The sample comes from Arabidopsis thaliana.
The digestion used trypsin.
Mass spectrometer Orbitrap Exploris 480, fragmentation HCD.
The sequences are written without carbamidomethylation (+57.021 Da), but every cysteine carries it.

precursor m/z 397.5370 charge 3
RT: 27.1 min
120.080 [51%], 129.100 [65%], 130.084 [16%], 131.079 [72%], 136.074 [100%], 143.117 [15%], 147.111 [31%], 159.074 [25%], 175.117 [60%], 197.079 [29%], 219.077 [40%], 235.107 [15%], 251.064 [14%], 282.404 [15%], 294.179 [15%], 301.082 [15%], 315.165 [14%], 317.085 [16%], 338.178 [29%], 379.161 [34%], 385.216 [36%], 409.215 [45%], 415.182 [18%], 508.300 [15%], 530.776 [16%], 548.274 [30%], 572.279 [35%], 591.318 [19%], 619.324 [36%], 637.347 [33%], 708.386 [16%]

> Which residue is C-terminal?
Arginine [R].

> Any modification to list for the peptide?
No modification to report.

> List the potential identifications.
IRDYAYAYR
Match confidence: high

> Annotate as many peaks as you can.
{"136.074": "imm. Y", "175.117": "y1", "409.215": "y3", "619.324": "b5", "385.216": "b3", "572.279": "y4", "548.274": "b4", "338.178": "y2", "591.318": "a5"}

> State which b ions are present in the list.
b3, b4 and b5.

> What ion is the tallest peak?
The ion imm. Y gives the peak at m/z 136.074; it corresponds to the immonium ion of tyrosine.

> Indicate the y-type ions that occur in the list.
y1, y2, y3 and y4.